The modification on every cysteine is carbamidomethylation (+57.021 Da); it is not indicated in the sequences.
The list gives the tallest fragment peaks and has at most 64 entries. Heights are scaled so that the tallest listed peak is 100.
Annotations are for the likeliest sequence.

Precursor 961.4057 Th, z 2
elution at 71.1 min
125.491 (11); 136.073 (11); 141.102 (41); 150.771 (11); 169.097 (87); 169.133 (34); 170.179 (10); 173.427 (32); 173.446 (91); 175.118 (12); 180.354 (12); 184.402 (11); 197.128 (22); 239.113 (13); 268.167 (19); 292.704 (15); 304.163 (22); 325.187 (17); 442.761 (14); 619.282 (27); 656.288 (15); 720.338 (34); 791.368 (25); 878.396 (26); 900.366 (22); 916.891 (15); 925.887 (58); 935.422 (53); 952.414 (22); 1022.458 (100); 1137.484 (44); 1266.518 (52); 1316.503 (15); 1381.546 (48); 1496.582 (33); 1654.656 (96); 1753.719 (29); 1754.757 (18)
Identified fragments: 175.118 y1 +R, 304.163 y2 +E, 619.282 y4 +WE, 720.338 y5 +T, 791.368 y6 +A, 878.396 y7 +S, 935.422 y8 +G, 1022.458 y9 +S, 1137.484 y10 +D, 1266.518 y11 +E, 1381.546 y12 +D, 1496.582 y13 +D, 1654.656 y15 +GT, 1753.719 y16 +V, 925.887 y17^2+ +P, 169.097 b2 +AP, 268.167 b3 +V, 325.187 b4 +G, 656.288 b7 +TDD, 900.366 b9 +ED, 916.891 y17-18^2+, 141.102 a2, 952.414 p-18^2+, 169.133 int. PV-28, 197.128 int. PV
Best match: APVGTDDEDSGSATWEER
Chance of being right: 99%
Not ruled out: none found
Modified residues: none; Formula: C78H116N22O35; Precursor error: -0.3 ppm; Matched intensity: 78%; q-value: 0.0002; Protein: Tudor domain-containing protein 6 (Tdrd6, P61407); Precursor neutral mass: 1920.797 Da

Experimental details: Sample: Mus musculus. The sample: material: testis lysate; treatment: SLX/SLXL1 antibody immunoprecipitation. The proteins were cleaved with trypsin. Which fragmentation method? HCD.